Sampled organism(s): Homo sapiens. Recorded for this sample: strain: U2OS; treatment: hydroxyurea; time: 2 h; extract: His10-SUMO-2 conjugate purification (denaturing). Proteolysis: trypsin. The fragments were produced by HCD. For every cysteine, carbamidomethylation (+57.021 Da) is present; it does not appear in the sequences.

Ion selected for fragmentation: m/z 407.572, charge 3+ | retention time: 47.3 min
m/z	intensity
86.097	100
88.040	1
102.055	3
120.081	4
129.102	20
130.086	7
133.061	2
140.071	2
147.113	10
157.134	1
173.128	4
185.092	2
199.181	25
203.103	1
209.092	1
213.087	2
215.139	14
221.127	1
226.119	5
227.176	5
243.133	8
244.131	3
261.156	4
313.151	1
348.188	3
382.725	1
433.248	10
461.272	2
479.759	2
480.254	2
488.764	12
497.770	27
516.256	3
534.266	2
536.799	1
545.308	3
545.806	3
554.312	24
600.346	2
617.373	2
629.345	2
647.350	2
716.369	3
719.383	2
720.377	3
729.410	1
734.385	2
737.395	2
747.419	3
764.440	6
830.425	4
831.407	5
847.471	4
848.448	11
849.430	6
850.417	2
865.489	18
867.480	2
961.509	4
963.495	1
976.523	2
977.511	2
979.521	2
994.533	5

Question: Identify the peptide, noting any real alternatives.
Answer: {"ILETFRLSNK": "high"}

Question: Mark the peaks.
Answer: 86.097: immonium L/I, 102.055: immonium E, 120.081: immonium F, 129.102: y1-H2O, 130.086: y1-NH3, 147.113: y1, 199.181: a2, 215.139: LE-CO internal, 227.176: b2, 243.133: LE internal, 244.131: y2-NH3, 261.156: y2, 348.188: y3, 382.725: y6^2+, 433.248: y7^2+, 461.272: y4, 488.764: y8-H2O^2+, 497.770: y8^2+, 534.266: ETFR internal, 545.308: y9-H2O^2+, 545.806: y9-H2O^2+ isotope, 554.312: y9^2+, 600.346: y5-NH3, 617.373: y5, 747.419: y6-NH3, 764.440: y6, 847.471: y7-H2O, 865.489: y7, 976.523: y8-H2O, 977.511: y8-NH3, 994.533: y8

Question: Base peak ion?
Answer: The ion at m/z 86.097 is immonium L/I, corresponding to the immonium ion of leucine or isoleucine.

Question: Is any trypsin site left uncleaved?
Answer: Missed sites: 1, after R6.

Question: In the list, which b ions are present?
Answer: b2.